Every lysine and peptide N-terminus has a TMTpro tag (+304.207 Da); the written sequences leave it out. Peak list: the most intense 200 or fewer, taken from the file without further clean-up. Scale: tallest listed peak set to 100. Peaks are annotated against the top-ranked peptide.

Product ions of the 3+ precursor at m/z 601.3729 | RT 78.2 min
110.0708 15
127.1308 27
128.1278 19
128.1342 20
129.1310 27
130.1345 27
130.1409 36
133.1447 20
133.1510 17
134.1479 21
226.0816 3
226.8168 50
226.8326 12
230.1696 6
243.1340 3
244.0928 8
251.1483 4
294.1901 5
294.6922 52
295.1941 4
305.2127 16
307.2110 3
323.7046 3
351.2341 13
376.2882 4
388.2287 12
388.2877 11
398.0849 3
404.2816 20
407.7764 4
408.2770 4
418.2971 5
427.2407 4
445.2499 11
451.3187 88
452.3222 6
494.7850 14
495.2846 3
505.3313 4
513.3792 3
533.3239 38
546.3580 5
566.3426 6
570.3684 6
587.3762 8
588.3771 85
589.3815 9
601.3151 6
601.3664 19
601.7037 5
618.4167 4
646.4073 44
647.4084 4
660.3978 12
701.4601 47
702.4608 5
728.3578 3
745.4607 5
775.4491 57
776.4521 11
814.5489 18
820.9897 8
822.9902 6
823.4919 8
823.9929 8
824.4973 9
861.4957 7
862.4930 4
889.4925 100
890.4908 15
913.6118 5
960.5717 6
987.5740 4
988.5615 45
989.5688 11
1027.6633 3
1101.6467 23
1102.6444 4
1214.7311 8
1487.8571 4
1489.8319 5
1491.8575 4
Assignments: 110.07 = immonium H; 127.13 = tag reporter; 128.13 = tag reporter; 128.13 = tag reporter; 129.13 = tag reporter; 130.13 = tag reporter; 130.14 = tag reporter; 133.14 = tag reporter; 133.15 = tag reporter; 134.15 = tag reporter; 226.08 = int EN-H2O; 243.13 = int EL; 244.09 = int EN; 251.15 = int LH; 294.69 = y2++; 295.19 = y2++ iso1; 305.21 = whole tag; 351.23 = y3++; 376.29 = a1+; 404.28 = b1+; 407.78 = y4++; 408.28 = y4++ iso1; 451.32 = y1+; 452.32 = y1+ iso1; 505.33 = a2+; 533.32 = b2+; 570.37 = y2-H2O+; 588.38 = y2+; 589.38 = y2+ iso1; 601.37 = prec+++; 601.70 = prec+++ iso1; 618.42 = a3+; 646.41 = b3+; 647.41 = b3+ iso1; 701.46 = y3+; 702.46 = y3+ iso1; 775.45 = b4+; 776.45 = b4+ iso1; 814.55 = y4+; 861.50 = a5+; 862.49 = a5+ iso1; 889.49 = b5+; 890.49 = b5+ iso1; 913.61 = y5+; 960.57 = a6+; 988.56 = b6+; 989.57 = b6+ iso1; 1027.66 = y6+; 1101.65 = b7+; 1102.64 = b7+ iso1; 1214.73 = b8+
Call: VELENVLLHK
How sure: very strong
PTMs: only the fixed ones
Chemical formula: C70[13C]14H142N16[15N]4O22
Explained intensity: 81%
Residues the ladder does not order: none

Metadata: The digesting enzyme was trypsin. The data come from Orbitrap Fusion Lumos.